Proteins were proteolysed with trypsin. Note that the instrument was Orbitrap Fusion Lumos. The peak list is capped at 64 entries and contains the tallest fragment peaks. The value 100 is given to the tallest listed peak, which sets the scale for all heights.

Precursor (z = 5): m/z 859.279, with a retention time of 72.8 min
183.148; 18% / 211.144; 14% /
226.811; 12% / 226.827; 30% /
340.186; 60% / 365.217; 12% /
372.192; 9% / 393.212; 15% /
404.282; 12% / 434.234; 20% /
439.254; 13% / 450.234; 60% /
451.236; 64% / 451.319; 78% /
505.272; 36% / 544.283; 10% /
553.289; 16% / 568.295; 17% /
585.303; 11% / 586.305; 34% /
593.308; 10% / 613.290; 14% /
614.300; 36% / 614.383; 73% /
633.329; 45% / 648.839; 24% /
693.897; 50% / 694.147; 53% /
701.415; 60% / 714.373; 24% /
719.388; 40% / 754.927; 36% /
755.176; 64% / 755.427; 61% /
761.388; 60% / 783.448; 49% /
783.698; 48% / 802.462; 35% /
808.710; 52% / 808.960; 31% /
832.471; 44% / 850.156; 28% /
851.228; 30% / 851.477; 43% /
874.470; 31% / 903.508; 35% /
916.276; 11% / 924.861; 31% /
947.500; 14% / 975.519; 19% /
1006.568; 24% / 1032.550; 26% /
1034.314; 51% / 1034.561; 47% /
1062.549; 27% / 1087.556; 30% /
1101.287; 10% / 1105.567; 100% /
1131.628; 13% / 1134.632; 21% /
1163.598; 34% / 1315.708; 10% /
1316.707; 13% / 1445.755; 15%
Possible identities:
1. [TMTpro]-YSVLEREDK[TMTpro]PTTSK[TMTpro]PGAPFITSTLQQAASTR (probable, 90%)
Mods: a TMTpro tag on the N-terminus, a TMTpro tag on K9 and a TMTpro tag on K14
Elemental formula: C171[13C]21H314N44[15N]6O59
Calculated monoisotopic mass: 4291.3634 Da
Intensity explained: 16%
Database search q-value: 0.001
Measured neutral mass: 4291.359 Da
Order not shown by the fragments: Y1-D8, K9-A17, P18-I20, A28-R31
Ion assignments: 372.192 = y7-H2O^2 | 434.234 = y4 | 505.272 = y5 | 633.329 = y6 | 648.839 = b8^2 | 761.388 = y7 | 874.470 = y8 | 924.861 = b17^3 | 975.519 = y9 | 1062.549 = y10 | 1163.598 = y11